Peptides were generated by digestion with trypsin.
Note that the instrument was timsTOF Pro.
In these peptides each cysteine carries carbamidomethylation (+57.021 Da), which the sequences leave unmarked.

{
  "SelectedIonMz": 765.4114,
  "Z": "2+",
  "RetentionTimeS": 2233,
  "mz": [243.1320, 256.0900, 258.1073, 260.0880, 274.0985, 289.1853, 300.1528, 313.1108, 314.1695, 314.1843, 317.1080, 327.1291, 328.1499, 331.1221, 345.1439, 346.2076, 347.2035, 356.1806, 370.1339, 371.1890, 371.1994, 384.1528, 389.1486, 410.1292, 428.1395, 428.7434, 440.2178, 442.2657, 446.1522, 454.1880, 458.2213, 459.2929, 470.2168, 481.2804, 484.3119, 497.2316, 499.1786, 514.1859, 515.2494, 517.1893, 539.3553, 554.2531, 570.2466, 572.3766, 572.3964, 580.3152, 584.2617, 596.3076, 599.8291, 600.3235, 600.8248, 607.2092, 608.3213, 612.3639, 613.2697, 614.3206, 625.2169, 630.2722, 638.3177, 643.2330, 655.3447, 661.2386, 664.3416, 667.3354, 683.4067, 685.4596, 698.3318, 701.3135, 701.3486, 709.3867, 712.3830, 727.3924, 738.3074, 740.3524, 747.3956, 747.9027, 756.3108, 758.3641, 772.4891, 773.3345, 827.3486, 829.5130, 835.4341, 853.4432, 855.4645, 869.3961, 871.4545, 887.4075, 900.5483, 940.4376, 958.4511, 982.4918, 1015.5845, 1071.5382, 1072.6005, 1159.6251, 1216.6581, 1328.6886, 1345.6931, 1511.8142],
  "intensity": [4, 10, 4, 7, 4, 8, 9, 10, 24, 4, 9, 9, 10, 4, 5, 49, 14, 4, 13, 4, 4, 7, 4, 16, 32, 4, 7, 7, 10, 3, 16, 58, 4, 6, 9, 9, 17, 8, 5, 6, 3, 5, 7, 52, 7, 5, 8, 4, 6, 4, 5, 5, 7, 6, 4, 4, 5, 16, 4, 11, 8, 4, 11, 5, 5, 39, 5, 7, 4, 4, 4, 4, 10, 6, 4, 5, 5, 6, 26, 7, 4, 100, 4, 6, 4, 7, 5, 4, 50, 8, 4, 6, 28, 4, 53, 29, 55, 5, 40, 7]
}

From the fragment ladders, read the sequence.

The precursor m/z of 765.4114 at charge 2+ translates to a neutral mass of 1528.808 Da.

y series, read from the C-terminus, starting from water plus a proton (19.018):
y ion 289.1853: +270.1675 = a gap that this step does not resolve
y ion 346.2076: +57.0223 = G
y ion 459.2929: +113.0853 = L/I
y ion 572.3766: +113.0837 = L/I
y ion 685.4596: +113.0830 = L/I
y ion 772.4891: +87.0295 = S
y ion 829.5130: +57.0239 = G
y ion 900.5483: +71.0353 = A
y ion 1015.5845: +115.0362 = D
y ion 1072.6005: +57.0160 = G
y ion 1159.6251: +87.0246 = S
y ion 1216.6581: +57.0330 = G
y ion 1345.6931: +129.0350 = E
Delta (MH+ - last y): 184.12 = a gap (could be A + L/I, in either order)

The b ladder begins at 1.007 (a proton) and is read from the N-terminus:
b ion 314.1695: +313.1622 = a gap that this step does not resolve
b ion 371.1890: +57.0195 = G
b ion 458.2213: +87.0323 = S
b ion 515.2494: +57.0281 = G
b ion 630.2722: +115.0228 = D
b ion 701.3135: +71.0413 = A
b ion 958.4511: +257.1376 = a gap (could be E + K, or R + T, in either order)
b ion 1071.5382: +113.0871 = L/I

Result: <gap 184.12>EGSGDAGSLLLG<gap 270.1675>, incomplete where a mass is shown. L = Leu or Ile.

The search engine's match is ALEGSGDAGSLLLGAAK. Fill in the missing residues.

The gap of 184.12 is AL, calculated 184.121.
The gap of 270.1675 is AAK, calculated 270.169.
The whole peptide comes to 1528.810 Da, against 1528.808 measured.

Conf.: very high
Peak assignments: 243.1320 LE internal, 260.0880 SGD internal, 289.1853 y3, 300.1528 LEG internal, 314.1695 b3, 317.1080 GSGD internal, 331.1221 EGSG internal, 346.2076 y4, 371.1890 b4, 440.2178 b5-H2O, 442.2657 y5-NH3, 458.2213 b5, 459.2929 y5, 497.2316 b6-H2O, 515.2494 b6, 572.3766 y6, 580.3152 y13++, 599.8291 y14-H2O++, 600.3235 y14-NH3++, 600.8248 y14-NH3++ M+1, 630.2722 b7, 664.3416 y15-H2O++, 685.4596 y7, 701.3135 b8, 772.4891 y8, 827.3486 b10-H2O, 829.5130 y9, 900.5483 y10, 940.4376 b11-H2O, 958.4511 b11, 1015.5845 y11, 1071.5382 b12, 1072.6005 y12, 1159.6251 y13, 1216.6581 y14, 1328.6886 y15-NH3, 1345.6931 y15